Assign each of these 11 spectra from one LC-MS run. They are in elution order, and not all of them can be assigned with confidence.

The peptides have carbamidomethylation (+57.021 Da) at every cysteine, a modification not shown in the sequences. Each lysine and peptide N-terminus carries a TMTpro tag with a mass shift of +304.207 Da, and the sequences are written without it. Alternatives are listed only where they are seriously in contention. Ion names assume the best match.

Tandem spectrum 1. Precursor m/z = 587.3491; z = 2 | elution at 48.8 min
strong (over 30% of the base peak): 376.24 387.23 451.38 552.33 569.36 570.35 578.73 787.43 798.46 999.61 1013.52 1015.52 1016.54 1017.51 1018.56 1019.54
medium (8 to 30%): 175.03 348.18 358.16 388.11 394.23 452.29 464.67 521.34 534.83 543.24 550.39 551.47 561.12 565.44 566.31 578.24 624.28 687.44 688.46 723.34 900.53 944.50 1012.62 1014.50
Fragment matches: 175.03 y1 +R, 387.23 y3 +IV, 798.46 y7, 376.24 b1 +A, 787.43 b5, 900.53 b6 +I, 999.61 b7 +V, 348.18 a1, 578.73 parent-H2O 2+, 388.11 y3 M+1
Candidate: APANEIVR
Estimated confidence: low
Neutral mass: 1172.684 Da

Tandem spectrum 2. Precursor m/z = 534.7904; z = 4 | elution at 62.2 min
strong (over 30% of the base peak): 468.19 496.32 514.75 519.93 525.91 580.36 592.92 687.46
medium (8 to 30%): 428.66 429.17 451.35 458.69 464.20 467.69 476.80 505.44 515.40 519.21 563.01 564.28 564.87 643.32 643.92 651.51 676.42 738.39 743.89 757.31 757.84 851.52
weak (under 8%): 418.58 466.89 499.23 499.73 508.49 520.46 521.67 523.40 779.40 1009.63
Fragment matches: no ion series assigned
Candidate: unassigned
Neutral mass: 2135.132 Da

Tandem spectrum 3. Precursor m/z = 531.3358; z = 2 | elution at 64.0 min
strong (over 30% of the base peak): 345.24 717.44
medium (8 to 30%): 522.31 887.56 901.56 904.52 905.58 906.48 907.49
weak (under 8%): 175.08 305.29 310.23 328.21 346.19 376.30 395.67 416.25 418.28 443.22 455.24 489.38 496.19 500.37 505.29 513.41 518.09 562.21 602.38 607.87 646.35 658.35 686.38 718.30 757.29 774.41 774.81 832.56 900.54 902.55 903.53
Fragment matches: 175.08 y1 +R, 345.24 y3 +GL, 686.38 y6 +LLD, 376.30 b1 +A, 489.38 b2 +L, 602.38 b3 +L, 717.44 b4 +D, 774.41 b5 +G, 887.56 b6 +L, 328.21 y3-NH3, 522.31 parent-H2O 2+, 718.30 b4 M+1
Candidate: ALLDGLR
Estimated confidence: low
Other candidates: AIIDGIR (very low); AILDGIR (very low)
The I/L forms fit the peaks equally well.
Neutral mass: 1060.657 Da

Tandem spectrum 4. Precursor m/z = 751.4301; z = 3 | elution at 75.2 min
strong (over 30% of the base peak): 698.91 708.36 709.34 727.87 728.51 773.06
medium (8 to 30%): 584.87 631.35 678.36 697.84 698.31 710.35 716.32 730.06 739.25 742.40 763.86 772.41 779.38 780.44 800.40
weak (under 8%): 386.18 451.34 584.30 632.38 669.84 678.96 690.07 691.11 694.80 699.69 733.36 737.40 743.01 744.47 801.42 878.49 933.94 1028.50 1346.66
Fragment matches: no ion series assigned
Candidate: unassigned
Neutral mass: 2251.268 Da

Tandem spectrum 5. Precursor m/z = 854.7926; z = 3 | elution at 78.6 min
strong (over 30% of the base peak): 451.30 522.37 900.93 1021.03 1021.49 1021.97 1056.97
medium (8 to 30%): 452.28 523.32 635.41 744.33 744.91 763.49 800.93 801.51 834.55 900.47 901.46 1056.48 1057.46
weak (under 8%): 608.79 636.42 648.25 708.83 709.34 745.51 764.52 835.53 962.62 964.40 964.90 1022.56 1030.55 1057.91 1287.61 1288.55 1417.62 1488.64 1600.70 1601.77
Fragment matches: no ion series assigned
Candidate: no peptide assigned
Neutral mass: 2561.356 Da

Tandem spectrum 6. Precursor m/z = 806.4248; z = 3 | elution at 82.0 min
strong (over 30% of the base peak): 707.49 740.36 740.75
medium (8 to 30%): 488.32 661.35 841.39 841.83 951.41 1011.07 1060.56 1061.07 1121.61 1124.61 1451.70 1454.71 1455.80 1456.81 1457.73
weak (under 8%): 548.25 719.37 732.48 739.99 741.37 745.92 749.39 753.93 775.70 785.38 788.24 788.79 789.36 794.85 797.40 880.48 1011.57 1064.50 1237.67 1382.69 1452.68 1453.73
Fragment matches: no ion series assigned
Candidate: no reliable match
Neutral mass: 2416.253 Da

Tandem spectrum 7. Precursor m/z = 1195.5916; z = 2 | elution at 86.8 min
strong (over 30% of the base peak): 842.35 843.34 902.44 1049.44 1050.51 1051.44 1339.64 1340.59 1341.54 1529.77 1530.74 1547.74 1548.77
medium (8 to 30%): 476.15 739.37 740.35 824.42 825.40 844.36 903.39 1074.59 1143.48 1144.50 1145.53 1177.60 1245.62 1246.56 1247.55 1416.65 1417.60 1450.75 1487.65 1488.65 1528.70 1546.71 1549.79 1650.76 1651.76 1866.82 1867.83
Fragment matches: no ion series assigned
Candidate: no peptide assigned
Neutral mass: 2389.169 Da

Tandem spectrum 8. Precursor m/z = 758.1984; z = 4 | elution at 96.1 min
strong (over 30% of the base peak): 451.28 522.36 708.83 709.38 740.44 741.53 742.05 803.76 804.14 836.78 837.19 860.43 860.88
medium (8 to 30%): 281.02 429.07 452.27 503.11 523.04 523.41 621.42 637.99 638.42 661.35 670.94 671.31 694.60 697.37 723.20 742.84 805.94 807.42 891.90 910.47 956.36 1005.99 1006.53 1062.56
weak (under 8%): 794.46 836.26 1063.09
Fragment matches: no ion series assigned
Candidate: none found
Neutral mass: 3028.764 Da

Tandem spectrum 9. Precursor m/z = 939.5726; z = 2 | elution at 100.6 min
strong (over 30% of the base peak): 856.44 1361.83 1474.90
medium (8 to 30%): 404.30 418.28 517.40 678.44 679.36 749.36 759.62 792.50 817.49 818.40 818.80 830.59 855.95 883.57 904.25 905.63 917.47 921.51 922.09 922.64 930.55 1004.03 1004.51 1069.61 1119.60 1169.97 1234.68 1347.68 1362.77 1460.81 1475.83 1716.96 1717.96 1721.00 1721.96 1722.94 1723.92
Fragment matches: no ion series assigned
Candidate: none found
Neutral mass: 1877.131 Da

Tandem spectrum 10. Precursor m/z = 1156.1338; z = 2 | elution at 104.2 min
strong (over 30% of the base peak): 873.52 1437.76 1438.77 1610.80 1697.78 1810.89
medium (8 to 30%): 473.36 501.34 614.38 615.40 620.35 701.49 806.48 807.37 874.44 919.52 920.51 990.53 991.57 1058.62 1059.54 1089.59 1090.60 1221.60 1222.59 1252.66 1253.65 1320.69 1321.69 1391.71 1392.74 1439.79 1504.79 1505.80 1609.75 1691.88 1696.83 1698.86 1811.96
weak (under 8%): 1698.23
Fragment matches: no ion series assigned
Candidate: unassigned
Neutral mass: 2310.253 Da

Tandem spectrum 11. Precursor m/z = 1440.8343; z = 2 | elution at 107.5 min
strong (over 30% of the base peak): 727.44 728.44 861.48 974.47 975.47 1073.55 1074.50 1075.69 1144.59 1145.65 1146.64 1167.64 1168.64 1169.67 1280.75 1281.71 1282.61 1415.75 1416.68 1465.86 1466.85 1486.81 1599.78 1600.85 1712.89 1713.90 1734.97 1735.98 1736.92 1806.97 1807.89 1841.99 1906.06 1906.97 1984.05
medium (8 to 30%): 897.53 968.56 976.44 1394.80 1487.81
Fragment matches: no ion series assigned
Candidate: no confident match
Neutral mass: 2879.654 Da

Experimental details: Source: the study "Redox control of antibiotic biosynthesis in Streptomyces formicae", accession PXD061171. Sample: Streptomyces formicae. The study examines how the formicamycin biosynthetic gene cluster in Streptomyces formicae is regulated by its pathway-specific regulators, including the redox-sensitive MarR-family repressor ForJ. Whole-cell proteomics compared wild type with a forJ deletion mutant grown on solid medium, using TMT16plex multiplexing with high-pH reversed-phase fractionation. Conditions of this sample: material: whole-cell biomass; medium: SFM agar; time: 5 days growth. The protein sample was treated with trypsin for digestion. Which instrument and fragmentation? Orbitrap Eclipse and CID. Fragments were measured at unit resolution, so match them within 0.5 m/z.